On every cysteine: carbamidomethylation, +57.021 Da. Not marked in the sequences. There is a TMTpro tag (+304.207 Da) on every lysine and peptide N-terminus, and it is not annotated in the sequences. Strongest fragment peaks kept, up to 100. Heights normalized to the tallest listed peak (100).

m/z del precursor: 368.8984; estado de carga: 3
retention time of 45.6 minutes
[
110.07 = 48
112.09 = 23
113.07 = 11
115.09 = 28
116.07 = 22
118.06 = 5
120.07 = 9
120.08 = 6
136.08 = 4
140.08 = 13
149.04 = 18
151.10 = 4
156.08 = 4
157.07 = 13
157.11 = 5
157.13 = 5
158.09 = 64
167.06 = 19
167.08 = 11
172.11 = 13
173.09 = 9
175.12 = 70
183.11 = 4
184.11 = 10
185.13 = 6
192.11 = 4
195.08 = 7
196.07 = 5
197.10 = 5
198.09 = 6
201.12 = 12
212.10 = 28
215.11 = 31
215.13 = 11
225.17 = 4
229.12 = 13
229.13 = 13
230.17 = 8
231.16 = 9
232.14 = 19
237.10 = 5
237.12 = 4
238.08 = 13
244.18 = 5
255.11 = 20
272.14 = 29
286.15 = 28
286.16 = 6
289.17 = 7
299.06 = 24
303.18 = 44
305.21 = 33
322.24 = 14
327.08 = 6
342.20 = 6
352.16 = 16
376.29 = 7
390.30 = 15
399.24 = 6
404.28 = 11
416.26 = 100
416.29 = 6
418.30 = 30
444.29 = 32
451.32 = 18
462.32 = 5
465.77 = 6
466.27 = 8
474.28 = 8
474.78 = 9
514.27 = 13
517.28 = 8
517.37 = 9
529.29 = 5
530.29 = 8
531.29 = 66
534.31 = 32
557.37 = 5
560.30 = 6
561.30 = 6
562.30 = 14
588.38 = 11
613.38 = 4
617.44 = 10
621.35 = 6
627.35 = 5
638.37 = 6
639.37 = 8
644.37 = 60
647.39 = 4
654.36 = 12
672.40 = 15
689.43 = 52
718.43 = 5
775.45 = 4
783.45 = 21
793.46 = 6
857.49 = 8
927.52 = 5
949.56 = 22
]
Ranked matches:
1. RLDLAGR, 55%
2. RLDIAGR, 20%
3. RIDIAGR, 20%
Measured neutral mass: 1103.673 Da
Fragment annotation (top candidate): 112.09: imm. R-NH3 | 157.11: y1-H2O | 158.09: y1-NH3 | 175.12: y1 | 215.11: y2-NH3 | 231.16: b1++ | 232.14: y2 | 286.15: y3-NH3 | 303.18: y3 | 305.21: intact tag | 342.20: int(LDL) | 399.24: y4-NH3 | 416.26: y4 | 531.29: y5 | 557.37: b2-NH3 | 627.35: y6-NH3 | 644.37: y6 | 672.40: b3-NH3 | 689.43: b3

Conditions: The sample comes from Mus musculus. Recorded for this sample: material: chondrocytes; extract: total protein (unenriched); fraction: 05. Digestion: trypsin. Data were collected on Orbitrap Fusion Lumos.